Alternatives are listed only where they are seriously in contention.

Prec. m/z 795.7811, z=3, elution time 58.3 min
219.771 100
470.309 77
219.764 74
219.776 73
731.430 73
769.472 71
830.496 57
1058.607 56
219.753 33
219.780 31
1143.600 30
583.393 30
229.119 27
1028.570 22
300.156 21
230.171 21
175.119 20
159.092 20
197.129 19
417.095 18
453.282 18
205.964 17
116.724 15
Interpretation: (+229.16)-TLWTVLDAIDQMWLPVVR (almost certain)
Mass error: +3.6 ppm
Matched intensity: 61%
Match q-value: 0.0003
Neutral mass: 2384.321 Da
Interpreted peaks:
mz,ion
159.092,Imm-W
175.119,y1
197.129,internal PV
229.119,internal LD
230.171,cleaved tag
300.156,internal LDA
453.282,y4-17
470.309,y4
583.393,y5
731.430,b4
769.472,y6
830.496,b5
1028.570,y8
1058.607,b7
1143.600,y9

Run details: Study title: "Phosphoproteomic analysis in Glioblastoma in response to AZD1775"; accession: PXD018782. Sample origin: Homo sapiens. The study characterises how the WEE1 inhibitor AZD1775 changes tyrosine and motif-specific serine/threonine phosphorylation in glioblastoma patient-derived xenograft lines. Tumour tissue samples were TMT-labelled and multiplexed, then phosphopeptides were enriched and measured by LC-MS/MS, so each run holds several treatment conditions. Urea lysis, DTT/iodoacetamide, trypsin digestion, C18 desalting, TMT6/TMT10 (or TMT5) labelling; phosphotyrosine immunoprecipitation plus Fe-NTA spin column enrichment (supernatant kept); nanoLC on Agilent 1200 with Q Exactive/HF data-dependent acquisition. Enzymatic digestion was performed using trypsin. The data were collected using HCD fragmentation.